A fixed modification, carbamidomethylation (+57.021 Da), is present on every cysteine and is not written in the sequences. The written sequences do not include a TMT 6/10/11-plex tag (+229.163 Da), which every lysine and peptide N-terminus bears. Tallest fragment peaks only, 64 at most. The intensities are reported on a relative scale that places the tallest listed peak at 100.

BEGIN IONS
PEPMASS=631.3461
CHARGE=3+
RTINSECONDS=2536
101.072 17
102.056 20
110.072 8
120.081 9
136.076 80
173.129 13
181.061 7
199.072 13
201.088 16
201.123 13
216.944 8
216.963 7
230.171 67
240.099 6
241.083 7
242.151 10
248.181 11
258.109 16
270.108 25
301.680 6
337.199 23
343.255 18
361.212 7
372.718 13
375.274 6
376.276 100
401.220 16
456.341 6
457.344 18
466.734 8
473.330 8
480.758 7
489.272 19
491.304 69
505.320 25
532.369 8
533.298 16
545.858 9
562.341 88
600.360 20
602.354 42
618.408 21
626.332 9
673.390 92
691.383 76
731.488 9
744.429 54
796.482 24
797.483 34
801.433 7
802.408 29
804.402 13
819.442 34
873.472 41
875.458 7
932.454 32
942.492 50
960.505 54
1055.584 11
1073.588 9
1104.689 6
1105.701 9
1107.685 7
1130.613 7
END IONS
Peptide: MQLAAESLQEADK (0.99)
Chemical formula: C75[13C]8H140N18[15N]2O27S; Bond coverage: 12 of 12; Measured neutral mass: 1891.016 Da
Fragment assignments: 376.276 = y1 | 491.304 = y2 | 562.341 = y3 | 691.383 = y4 | 819.442 = y5 | 361.212 = b1 | 489.272 = b2 | 602.354 = b3 | 673.390 = b4 | 744.429 = b5 | 873.472 = b6 | 960.505 = b7 | 1073.588 = b8 | 801.433 = y5-18 | 802.408 = y5-17 | 401.220 = y5-18^2+ | 942.492 = b7-18 | 1055.584 = b8-18 | 173.129 = SL-28 internal | 201.088 = AE internal | 201.123 = SL internal | 240.099 = QE-18 internal | 242.151 = QL internal | 258.109 = QE internal | 101.072 = imm(Q) | 102.056 = imm(E) | 230.171 = cleaved tag

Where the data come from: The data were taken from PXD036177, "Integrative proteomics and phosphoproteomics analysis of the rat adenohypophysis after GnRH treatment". organism=Rattus norvegicus. Proteolysis: trypsin. For these measurements the instrument was Q Exactive HF and fragmentation was done by HCD.